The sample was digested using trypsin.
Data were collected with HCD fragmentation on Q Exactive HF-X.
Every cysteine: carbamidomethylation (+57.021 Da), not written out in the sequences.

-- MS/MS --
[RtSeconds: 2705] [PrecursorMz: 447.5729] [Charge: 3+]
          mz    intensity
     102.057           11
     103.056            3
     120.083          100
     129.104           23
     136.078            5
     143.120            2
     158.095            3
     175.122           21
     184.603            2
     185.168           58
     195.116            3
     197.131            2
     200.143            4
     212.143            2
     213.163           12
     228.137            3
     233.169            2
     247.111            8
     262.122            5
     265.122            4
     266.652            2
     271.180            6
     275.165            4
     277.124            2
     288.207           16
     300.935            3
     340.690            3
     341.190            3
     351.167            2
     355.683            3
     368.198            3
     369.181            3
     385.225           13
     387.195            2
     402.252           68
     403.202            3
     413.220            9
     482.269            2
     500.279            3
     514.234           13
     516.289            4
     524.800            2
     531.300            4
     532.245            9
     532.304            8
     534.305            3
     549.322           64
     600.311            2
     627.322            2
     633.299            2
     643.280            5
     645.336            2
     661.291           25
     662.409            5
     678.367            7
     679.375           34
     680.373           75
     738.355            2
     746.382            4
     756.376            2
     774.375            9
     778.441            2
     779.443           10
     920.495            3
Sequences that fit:
1. EYKEELFNLR: 99%
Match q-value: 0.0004
Observed mass: 1339.697 Da
Residues the ladder does not order: E1-Y2
Assignments:
175.122  y1 +R
288.207  y2 +L
402.252  y3 +N
549.322  y4 +F
275.165  y4++
662.409  y5 +L
920.495  y7 +EE
524.800  y8++ +K
158.095  y1-NH3
271.180  y2-NH3
385.225  y3-NH3
266.652  y4-NH3++
516.289  y8-NH3++
403.202  b3-H2O
532.245  b4-H2O
661.291  b5-H2O
774.375  b6-H2O
102.057  a1
265.122  a2
200.143  int. NL-CO
228.137  int. NL
262.122  int. FN
369.181  int. KEE-H2O
387.195  int. KEE
500.279  int. KEEL
120.083  Imm-F
136.078  Imm-Y